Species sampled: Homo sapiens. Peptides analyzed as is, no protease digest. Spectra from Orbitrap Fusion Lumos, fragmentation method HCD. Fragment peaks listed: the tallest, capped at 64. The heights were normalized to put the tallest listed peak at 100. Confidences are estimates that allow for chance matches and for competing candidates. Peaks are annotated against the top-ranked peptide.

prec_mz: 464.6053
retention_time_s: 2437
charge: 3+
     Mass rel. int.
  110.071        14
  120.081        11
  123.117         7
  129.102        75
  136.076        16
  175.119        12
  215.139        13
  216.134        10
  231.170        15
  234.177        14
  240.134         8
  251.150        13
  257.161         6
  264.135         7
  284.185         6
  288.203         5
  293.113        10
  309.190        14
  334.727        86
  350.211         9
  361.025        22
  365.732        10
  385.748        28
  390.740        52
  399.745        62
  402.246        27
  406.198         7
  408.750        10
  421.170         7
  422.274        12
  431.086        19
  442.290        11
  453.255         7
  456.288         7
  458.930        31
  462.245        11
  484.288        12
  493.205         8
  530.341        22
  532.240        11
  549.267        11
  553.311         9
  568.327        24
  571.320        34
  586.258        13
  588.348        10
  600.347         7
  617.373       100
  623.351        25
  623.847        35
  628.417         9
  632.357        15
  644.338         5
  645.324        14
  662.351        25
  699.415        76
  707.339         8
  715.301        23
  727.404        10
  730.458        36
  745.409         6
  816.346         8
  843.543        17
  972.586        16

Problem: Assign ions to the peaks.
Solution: b2-H2O++ 120.081 | Y immonium 136.076 | y1 175.119 | internal SK 216.134 | b2-NH3 240.134 | b2 257.161 | y2 288.203 | internal YE 293.113 | y5++ 309.190 | y6++ 365.732 | y3 402.246 | internal YEL 406.198 | internal QYE 421.170 | y7++ 422.274 | parent-NH3+++ 458.930 | y4 530.341 | b4-NH3 532.240 | b4 549.267 | y9++ 568.327 | y5-NH3 600.347 | y5 617.373 | y10-H2O++ 623.351 | y10-NH3++ 623.847 | y10++ 632.357 | b5-H2O 644.338 | b5-NH3 645.324 | b5 662.351 | y6 730.458 | y7 843.543 | y8 972.586

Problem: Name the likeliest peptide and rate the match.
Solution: KQYELLSKNLR (very strong)

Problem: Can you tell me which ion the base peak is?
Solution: The peak at m/z 617.373 belongs to y5, i.e. the last 5 residues (SKNLR), charge 1+.

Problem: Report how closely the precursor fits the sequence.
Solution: That is an error of +0.6 ppm, since the calculated m/z is 464.6050.

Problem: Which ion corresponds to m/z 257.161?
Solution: Peak m/z 257.161 -> b2: the first 2 residues (KQ), charge 1+.

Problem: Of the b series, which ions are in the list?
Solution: b2, b4 and b5.